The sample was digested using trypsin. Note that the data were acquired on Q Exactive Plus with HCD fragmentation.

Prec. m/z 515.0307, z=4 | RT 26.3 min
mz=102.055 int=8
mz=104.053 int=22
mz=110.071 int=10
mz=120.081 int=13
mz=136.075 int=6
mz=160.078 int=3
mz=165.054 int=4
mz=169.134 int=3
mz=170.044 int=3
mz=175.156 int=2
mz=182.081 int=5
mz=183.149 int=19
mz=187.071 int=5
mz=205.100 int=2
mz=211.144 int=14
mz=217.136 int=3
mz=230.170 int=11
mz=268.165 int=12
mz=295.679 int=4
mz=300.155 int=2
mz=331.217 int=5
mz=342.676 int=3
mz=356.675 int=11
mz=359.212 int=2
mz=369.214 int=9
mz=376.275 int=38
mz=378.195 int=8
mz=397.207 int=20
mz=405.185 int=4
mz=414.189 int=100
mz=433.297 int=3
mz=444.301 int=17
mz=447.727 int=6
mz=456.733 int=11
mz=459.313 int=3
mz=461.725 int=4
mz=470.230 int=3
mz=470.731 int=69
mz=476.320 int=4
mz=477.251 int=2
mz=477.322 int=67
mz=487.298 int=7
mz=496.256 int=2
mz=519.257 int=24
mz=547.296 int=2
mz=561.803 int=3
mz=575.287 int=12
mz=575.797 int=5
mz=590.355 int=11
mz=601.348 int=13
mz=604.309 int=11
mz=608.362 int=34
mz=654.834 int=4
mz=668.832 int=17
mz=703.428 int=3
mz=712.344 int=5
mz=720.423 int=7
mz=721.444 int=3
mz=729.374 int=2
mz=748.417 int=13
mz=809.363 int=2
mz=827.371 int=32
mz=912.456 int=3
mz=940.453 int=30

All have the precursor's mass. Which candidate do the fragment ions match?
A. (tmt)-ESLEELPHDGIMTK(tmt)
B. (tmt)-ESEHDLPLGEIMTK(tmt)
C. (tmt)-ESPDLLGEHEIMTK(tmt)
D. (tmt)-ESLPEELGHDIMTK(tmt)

(B)

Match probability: 99%
Assignments: immonium E = 102.055; immonium M = 104.053; immonium H = 110.071; internal LP-CO = 183.149; internal GE = 187.071; internal LP = 211.144; whole tag = 230.170; internal PLG = 268.165; y3-H2O²⁺ = 295.679; internal LGE = 300.155; a1 = 331.217; b4²⁺ = 356.675; b1 = 359.212; y1 = 376.275; internal PLGE = 397.207; b5-H2O²⁺ = 405.185; b5²⁺ = 414.189; y2-H2O = 459.313; b6-H2O²⁺ = 461.725; b6²⁺ = 470.731; y2 = 477.322; b7²⁺ = 519.257; a3 = 547.296; b3 = 575.287; b8²⁺ = 575.797; y3-H2O = 590.355; b9²⁺ = 604.309; y3 = 608.362; b10²⁺ = 668.832; b4 = 712.344; y4 = 721.444; b5-H2O = 809.363; b5 = 827.371; a6 = 912.456; b6 = 940.453